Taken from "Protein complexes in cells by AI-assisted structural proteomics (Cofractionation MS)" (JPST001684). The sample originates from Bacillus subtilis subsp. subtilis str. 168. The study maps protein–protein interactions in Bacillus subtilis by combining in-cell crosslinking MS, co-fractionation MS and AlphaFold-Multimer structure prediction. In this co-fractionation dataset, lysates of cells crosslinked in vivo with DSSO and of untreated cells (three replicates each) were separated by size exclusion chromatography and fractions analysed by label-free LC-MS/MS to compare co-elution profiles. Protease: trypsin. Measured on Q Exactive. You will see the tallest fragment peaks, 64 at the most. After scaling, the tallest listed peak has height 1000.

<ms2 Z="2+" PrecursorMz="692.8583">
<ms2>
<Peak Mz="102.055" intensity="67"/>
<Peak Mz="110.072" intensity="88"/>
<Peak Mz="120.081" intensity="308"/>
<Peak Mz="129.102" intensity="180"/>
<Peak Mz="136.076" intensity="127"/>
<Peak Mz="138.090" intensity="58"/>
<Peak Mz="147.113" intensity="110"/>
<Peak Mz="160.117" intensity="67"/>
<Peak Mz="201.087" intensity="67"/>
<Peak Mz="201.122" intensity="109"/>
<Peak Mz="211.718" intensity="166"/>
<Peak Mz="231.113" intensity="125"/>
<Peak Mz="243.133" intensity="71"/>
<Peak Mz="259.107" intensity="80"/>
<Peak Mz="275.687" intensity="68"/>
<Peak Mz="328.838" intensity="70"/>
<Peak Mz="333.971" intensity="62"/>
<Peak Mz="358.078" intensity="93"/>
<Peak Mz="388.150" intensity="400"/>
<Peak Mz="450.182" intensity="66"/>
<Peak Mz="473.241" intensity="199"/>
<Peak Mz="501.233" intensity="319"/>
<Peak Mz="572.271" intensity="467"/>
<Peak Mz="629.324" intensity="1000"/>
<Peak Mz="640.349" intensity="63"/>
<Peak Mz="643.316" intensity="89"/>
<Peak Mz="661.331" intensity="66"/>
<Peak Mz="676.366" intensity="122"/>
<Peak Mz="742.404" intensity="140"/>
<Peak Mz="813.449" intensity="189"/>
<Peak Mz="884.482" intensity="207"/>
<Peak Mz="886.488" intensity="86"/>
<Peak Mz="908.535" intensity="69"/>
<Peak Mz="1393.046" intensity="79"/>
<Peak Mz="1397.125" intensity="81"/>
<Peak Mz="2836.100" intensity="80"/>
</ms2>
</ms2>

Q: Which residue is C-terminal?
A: Lysine, i.e. K.

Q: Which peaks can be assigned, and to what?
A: 102.055 is imm. E | 120.081 is imm. F | 129.102 is y1-H2O | 147.113 is y1 | 231.113 is a2 | 243.133 is EI internal | 259.107 is b2 | 388.150 is b3 | 473.241 is a4 | 501.233 is b4 | 572.271 is b5 | 629.324 is y7 | 643.316 is b6 | 742.404 is y8 | 813.449 is y9 | 884.482 is y10

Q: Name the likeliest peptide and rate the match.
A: [-17.0265]-QFEIAAIPGDGVGK
Chance of being right: 0.99

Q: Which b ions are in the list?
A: b2, b3, b4, b5 and b6.

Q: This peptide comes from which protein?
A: Probable tartrate dehydrogenase/decarboxylase (ycsA, P42958), residues 5 to 18.

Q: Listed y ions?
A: y1, y7, y8, y9 and y10.